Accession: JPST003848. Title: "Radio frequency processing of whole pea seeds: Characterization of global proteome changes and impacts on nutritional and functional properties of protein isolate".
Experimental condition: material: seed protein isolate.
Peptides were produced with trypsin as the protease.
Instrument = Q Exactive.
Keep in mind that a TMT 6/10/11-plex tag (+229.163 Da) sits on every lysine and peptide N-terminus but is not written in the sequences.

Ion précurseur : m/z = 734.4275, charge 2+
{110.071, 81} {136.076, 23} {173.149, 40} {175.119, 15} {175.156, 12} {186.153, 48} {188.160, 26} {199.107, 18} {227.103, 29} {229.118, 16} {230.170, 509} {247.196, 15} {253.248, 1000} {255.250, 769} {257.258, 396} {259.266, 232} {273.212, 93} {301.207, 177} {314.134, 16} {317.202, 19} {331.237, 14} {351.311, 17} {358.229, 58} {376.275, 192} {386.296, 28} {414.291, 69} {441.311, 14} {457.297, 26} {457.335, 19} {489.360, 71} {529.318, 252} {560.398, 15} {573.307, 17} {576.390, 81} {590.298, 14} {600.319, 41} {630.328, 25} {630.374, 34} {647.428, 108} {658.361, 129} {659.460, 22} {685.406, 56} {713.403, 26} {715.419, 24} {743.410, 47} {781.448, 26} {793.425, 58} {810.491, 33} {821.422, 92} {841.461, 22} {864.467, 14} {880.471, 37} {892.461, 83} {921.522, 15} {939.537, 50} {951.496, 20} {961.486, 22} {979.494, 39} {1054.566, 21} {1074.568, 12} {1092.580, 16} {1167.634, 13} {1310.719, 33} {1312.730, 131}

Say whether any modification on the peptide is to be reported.
Negative.

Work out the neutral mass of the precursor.
By the relation M = (m/z − 1.00728) × 2, M is 1466.840 Da.

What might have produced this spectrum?
AIDEYASLK [high, 99%]

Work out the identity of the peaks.
376.275 = y1 +K, 489.360 = y2 +L, 576.390 = y3 +S, 647.428 = y4 +A, 810.491 = y5 +Y, 939.537 = y6 +E, 1054.566 = y7 +D, 1167.634 = y8 +I, 301.207 = b1 +A, 414.291 = b2 +I, 529.318 = b3 +D, 658.361 = b4 +E, 821.422 = b5 +Y, 892.461 = b6 +A, 979.494 = b7 +S, 1092.580 = b8 +L, 921.522 = y6-H2O, 961.486 = b7-H2O, 1074.568 = b8-H2O, 273.212 = a1, 386.296 = a2, 793.425 = a5, 864.467 = a6, 951.496 = a7, 136.076 = imm(Y), 230.170 = tag ion
Probably mixed in: SPEGLQTPESNSVSALK [z=3] - 560.398 = y3, 600.319 = b4, 713.403 = b5, 841.461 = b6